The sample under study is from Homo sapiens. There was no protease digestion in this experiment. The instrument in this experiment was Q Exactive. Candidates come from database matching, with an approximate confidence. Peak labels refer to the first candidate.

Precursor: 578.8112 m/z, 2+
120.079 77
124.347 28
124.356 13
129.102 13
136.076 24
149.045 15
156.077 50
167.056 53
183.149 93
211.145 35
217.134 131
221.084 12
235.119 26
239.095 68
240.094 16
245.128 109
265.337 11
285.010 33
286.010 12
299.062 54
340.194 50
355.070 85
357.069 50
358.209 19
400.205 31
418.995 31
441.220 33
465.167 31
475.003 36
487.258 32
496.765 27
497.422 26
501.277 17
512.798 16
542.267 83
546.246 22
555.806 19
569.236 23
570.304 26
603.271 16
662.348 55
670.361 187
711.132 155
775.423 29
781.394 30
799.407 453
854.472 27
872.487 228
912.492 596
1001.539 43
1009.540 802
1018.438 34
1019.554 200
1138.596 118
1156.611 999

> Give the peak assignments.
156.077: y1 +H, 441.220: y3 +RE, 542.267: y4 +T, 670.361: y5 +K, 799.407: y6 +E, 400.205: y6++, 912.492: y7 +I, 1009.540: y8 +P, 245.128: b2 +FP, 358.209: b3 +I, 487.258: b4 +E, 1001.539: b8, 501.277: b8++, 781.394: y6-H2O, 496.765: y8-NH3++, 217.134: a2, 1156.611: precursor, 183.149: int(PI-CO), 211.145: int(PI), 120.079: imm F

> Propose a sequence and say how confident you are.
FPIEKTREH
Certainty: 0.99